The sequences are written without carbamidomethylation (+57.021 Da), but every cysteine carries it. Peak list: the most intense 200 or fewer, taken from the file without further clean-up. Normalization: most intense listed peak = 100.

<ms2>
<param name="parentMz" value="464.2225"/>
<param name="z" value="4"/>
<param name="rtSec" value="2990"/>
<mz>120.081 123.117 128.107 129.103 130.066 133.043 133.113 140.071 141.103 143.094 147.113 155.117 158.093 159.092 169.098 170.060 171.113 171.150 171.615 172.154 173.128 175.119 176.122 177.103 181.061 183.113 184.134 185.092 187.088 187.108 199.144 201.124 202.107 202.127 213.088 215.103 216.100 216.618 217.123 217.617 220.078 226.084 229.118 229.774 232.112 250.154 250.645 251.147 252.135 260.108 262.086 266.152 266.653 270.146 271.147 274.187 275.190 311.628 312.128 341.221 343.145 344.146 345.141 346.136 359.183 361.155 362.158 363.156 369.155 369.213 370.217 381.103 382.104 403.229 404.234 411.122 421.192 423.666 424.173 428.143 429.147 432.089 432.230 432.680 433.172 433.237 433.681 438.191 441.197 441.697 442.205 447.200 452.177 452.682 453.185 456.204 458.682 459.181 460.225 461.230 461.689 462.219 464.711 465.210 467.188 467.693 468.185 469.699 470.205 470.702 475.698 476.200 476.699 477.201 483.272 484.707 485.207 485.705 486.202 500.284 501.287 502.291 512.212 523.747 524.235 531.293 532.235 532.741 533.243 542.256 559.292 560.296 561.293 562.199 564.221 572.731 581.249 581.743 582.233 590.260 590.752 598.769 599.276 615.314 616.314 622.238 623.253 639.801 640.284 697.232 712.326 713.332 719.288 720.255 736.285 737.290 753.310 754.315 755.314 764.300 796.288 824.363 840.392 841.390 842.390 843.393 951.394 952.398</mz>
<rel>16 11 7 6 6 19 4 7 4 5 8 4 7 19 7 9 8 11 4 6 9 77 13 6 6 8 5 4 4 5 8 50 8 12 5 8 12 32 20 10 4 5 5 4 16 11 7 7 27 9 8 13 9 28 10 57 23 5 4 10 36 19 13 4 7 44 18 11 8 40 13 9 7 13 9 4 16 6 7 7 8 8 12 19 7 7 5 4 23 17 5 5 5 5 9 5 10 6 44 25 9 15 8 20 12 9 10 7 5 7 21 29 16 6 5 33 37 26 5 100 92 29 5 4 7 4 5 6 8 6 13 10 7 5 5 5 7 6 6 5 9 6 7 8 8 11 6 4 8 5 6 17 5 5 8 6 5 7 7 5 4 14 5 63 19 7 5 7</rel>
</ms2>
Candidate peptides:
* VTCVVVDISQNDPEVR, carrying an aluminium ion in place of three protons (+23.958 Da) at an undetermined site: very likely
Measured neutral mass: 1852.861 Da
Annotation: y4 = 500.284 | y1 = 175.119 | y2 = 274.187 | b2 = 201.124 | b3 = 361.155 | b4 = 460.225 | y8^2+ 13C = 485.207 | b3-H2O = 343.145 | y8^2+ = 484.707 | y8^2+ 13C2 = 485.705 | b4 13C = 461.230 | y2 13C = 275.190 | y8-H2O^2+ = 475.698 | y7-NH3^2+ = 432.680 | imm. C(cam) = 133.043 | b3 13C = 362.158 | y1 13C = 176.122 | y3 = 403.229 | b5 = 559.292 | b2 13C = 202.127 | a4 = 432.230 | y5-NH3 = 622.238 | b5 13C = 560.296 | a2 = 173.128 | y6-NH3 = 736.285 | b2-H2O = 183.113 | y9-NH3^2+ 13C = 533.243 | a4 13C = 433.237 | y1-NH3 = 158.093 | y4^2+ = 250.645 | y9-NH3^2+ = 532.741 | y6-NH3 13C = 737.290 | y10^2+ = 598.769 | y8^2+ 13C3 = 486.202 | y6 = 753.310 | y5-NH3^2+ = 311.628 | y9-H2O^2+ = 532.235

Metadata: Source species: Homo sapiens. Conditions of this sample: strain: A375; material: cell lysate; genotype: overexpression of Flag-GPX4; extract: anti-Flag immunoprecipitation. The proteins were cleaved with trypsin. Instrument used: LTQ Orbitrap. Fragmentation used: HCD.